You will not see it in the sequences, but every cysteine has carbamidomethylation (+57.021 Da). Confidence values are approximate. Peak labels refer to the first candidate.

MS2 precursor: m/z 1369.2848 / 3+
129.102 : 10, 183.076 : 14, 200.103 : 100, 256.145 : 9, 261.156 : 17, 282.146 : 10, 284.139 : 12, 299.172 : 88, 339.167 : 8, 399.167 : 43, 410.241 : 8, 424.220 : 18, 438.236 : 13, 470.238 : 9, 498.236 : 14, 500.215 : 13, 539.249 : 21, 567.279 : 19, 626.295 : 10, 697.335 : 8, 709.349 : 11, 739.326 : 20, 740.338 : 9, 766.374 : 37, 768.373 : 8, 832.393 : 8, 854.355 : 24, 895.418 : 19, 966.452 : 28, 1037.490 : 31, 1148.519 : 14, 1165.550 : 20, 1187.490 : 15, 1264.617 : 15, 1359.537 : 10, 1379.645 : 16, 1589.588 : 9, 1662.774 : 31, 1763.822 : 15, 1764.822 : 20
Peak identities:
y2: 261.156
y3: 424.220
y4: 539.249
y6: 709.349
y7: 766.374
y8: 895.418
y9: 966.452
y10: 1037.490
y11: 1165.550
y12: 1264.617
y13: 1379.645
y15: 1662.774
y16: 1763.822
b2: 200.103
b3: 299.172
y1-H2O: 129.102
y11-NH3: 1148.519
b2-NH3: 183.076
b3-NH3: 282.146
int(PW-CO): 256.145
int(PW): 284.139
int(PPSG): 339.167
int(PWD): 399.167
int(PPSGV): 438.236
int(PWDV): 498.236
int(TPWD): 500.215
int(PPSGVE): 567.279
int(PWDVQ): 626.295
int(PWDVQA): 697.335
y16 isotope: 1764.822
Proposed peptide: AQVLPPSGVEGDDFGEGDDDQTITPWDVQAAEGGIDYNK [highly likely]
Modified residues: none; Elemental formula: C177H261N45O68; Precursor error: -0.6 ppm; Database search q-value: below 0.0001

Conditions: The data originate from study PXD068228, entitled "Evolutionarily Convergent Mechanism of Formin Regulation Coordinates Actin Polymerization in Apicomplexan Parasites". Organism: Toxoplasma gondii ME49. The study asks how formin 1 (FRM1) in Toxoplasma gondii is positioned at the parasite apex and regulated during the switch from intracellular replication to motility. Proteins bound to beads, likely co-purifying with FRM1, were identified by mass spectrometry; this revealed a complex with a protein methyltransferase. Sample conditions: strain: ME49; extract: in-gel tryptic digest. Enzymatic digestion was performed using trypsin. Instrument | Orbitrap Eclipse.